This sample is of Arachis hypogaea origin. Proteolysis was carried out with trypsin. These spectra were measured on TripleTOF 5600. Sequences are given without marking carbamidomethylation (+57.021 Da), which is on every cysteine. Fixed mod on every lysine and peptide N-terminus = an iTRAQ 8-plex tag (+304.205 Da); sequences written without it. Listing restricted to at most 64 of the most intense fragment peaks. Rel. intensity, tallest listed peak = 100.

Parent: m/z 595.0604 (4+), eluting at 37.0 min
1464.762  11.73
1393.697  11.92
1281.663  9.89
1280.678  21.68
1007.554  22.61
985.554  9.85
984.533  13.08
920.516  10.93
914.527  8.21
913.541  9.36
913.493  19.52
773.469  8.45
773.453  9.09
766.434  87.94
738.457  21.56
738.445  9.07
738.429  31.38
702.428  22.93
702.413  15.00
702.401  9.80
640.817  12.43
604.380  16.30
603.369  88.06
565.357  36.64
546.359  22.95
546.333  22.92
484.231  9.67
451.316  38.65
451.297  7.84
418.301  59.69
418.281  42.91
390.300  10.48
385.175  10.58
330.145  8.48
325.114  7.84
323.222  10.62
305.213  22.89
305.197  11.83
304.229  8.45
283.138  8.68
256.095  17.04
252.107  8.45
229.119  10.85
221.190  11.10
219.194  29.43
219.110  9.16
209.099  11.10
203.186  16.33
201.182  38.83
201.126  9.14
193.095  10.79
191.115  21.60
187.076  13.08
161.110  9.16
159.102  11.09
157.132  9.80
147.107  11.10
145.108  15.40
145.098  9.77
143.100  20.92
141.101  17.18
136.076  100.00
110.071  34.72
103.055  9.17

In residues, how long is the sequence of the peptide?
16 residues.

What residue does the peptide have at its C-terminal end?
Lysine, symbol K.

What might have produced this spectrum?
{"LQGYFAIDASSFAHNK": "confident, 99%"}

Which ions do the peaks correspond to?
110.071 imm. H
136.076 imm. Y
191.115 int FA-CO
209.099 int AH
219.110 int FA
229.119 int ID
252.107 int HN
305.213 intact tag
390.300 a1
418.301 b1
451.316 y1
546.359 b2
565.357 y2
603.369 b3
604.380 b3 13C
640.817 y9²⁺
702.413 y3
738.445 a4
766.434 b4
773.453 y4
913.493 b5
920.516 y5
984.533 b6
1007.554 y6
1393.697 y10
1464.762 y11

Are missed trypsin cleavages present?
There are none.

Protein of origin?
Leucine-rich repeat-containing N-terminal plant-type domain-containing protein (Ahy_A03g010486, A0A445DM99), residues 316 to 331.

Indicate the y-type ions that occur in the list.
y1, y2, y3, y4, y5, y6, y9, y10 and y11.

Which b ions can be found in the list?
b1, b2, b3, b4, b5 and b6.